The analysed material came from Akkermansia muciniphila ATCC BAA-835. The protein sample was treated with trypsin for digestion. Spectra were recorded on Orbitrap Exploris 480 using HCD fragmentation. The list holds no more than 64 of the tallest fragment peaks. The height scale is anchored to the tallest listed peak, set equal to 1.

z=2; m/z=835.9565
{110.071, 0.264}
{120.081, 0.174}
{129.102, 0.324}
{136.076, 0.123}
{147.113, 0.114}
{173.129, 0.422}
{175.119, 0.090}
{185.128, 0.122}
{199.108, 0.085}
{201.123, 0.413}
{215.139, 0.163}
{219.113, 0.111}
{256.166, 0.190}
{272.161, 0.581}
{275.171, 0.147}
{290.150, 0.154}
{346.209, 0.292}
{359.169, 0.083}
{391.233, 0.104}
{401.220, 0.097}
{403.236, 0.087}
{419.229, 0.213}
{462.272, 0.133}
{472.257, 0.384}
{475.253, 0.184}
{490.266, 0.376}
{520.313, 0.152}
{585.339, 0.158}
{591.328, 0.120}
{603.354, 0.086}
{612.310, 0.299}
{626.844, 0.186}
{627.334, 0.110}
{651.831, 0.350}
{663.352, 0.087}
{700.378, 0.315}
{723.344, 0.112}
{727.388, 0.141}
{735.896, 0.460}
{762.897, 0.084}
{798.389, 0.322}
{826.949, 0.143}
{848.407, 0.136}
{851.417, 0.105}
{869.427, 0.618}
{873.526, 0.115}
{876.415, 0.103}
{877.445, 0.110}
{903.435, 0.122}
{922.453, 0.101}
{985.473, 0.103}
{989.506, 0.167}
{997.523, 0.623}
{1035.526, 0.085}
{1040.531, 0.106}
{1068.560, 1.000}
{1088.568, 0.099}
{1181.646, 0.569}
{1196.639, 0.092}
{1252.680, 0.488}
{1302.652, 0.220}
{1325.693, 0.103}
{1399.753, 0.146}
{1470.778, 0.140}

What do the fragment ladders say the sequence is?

The neutral mass of the precursor (m/z 835.9565, 2+) is 1669.898 Da.

Reading the y ions from the C-terminus, with water plus a proton (19.018) as the start:
y1 147.113: +128.095 = K
y 275.171: +128.058 = a gap that could be Q, or A + G
y 346.209: +71.038 = A
y 475.253: +129.044 = E
y 612.310: +137.057 = H
y 798.389: +186.079 = W
y 869.427: +71.038 = A
y 997.523: +128.096 = K
y 1068.560: +71.037 = A
y 1181.646: +113.086 = L/I
y 1252.680: +71.034 = A
y 1399.753: +147.073 = F
y 1470.778: +71.025 = A
Last y ion to whole peptide (MH+): 200.13 = a gap that could be L/I + S, or T + V

b-ion series, N-terminus onward, starting at 1.007 (a proton):
b2 201.123: +200.116 = a gap that could be L/I + S, or T + V
b3 272.161: +71.038 = A
b4 419.229: +147.068 = F
b5 490.266: +71.037 = A
b6 603.354: +113.088 = L/I
b 873.526: +270.172 = an open gap
b 1325.693: +452.167 = an open gap

The steps fix [200.116]AFALAKAWHEA[128.058]K, where a mass stands for residues that they leave open. L is written for L/I.

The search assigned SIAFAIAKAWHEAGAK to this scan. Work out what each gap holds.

200.116 Da is SI, whose residues add up to 200.116.
128.058 Da is GA, whose residues add up to 128.059.
Peptide mass: 1669.894 Da (calculated).

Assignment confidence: 99%
Explained peaks: immonium H at 110.071, immonium F at 120.081, y1-H2O at 129.102, y1 at 147.113, a2 at 173.129, int IA at 185.128, b2 at 201.123, int AF at 219.113, int AIA at 256.166, b3 at 272.161, y3 at 275.171, int AFA at 290.150, y4 at 346.209, a4 at 391.233, b4-H2O at 401.220, int IAFA at 403.236, b4 at 419.229, a5 at 462.272, b5-H2O at 472.257, y5 at 475.253, b5 at 490.266, b6-H2O at 585.339, y11++ at 591.328, b6 at 603.354, y6 at 612.310, y12++ at 626.844, b12++ at 663.352, y13++ at 700.378, b14++ at 727.388, y14++ at 735.896, b15++ at 762.897, y7 at 798.389, p-H2O++ at 826.949, y8-H2O at 851.417, y8 at 869.427, b9 at 873.526, y9 at 997.523, y10 at 1068.560, y11 at 1181.646, y12 at 1252.680, b12 at 1325.693, y13 at 1399.753, y14 at 1470.778